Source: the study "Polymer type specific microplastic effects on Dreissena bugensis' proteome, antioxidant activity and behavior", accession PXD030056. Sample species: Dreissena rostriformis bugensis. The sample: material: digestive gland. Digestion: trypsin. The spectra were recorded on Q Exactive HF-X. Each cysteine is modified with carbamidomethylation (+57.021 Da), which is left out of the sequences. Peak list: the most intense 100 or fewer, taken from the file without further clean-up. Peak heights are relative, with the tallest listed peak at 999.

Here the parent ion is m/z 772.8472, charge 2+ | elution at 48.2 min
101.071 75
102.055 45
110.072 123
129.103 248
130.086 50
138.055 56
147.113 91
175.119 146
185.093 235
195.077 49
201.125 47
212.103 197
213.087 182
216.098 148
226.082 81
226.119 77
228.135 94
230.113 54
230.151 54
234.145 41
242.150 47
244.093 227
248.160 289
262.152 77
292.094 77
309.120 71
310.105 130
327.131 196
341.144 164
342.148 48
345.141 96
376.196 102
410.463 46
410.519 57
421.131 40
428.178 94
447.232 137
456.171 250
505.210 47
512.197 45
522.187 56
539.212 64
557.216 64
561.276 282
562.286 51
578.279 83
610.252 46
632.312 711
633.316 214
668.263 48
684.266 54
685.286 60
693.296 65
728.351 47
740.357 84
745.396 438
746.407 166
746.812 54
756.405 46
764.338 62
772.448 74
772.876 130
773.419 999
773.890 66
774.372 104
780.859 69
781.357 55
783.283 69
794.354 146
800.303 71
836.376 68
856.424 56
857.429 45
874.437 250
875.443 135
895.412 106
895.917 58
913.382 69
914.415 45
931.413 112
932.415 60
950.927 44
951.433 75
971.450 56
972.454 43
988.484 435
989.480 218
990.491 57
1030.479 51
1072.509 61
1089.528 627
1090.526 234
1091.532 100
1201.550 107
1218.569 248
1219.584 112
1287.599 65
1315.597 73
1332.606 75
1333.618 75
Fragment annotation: 102.055 E immonium; 175.119 y1; 185.093 a2; 195.077 b2-H2O; 212.103 int(PN); 213.087 b2; 216.098 int(TN); 226.082 int(NE-H2O); 244.093 int(NE); 262.152 y2; 309.120 b3-H2O; 310.105 b3-NH3; 327.131 b3; 341.144 int(PNE); 342.148 int(PNE) isotope; 345.141 int(NET); 376.196 y3; 428.178 a4; 447.232 y4; 456.171 b4; 539.212 b5-H2O; 557.216 b5; 561.276 y5; 632.312 y6; 633.316 y6 isotope; 745.396 y7; 764.338 p-NH3^2; 783.283 b7-NH3; 800.303 b7; 856.424 y8-H2O; 857.429 y8-H2O isotope; 874.437 y8; 875.443 y8 isotope; 913.382 b8; 971.450 y9-NH3; 972.454 y9-NH3 isotope; 988.484 y9; 989.480 y9 isotope; 990.491 y9 2nd isotope; 1072.509 y10-NH3; 1089.528 y10; 1090.526 y10 isotope; 1091.532 y10 2nd isotope; 1201.550 y11-NH3; 1218.569 y11; 1315.597 y12-NH3; 1332.606 y12; 1333.618 y12 isotope
Best match: DPNETNEIANANSR
Estimated probability: 99%
Lower-ranked matches: none
Elemental formula: C60H97N21O27
Theoretical neutral mass: 1543.6863 Da
Share of listed intensity explained: 61%
Bonds covered: 12 of 13
Source protein: Ribosomal protein L19 (DPMN_022613, A0A9D4NQE4)
Precursor neutral mass: 1543.680 Da
Peptide ends: one end was not made by the enzyme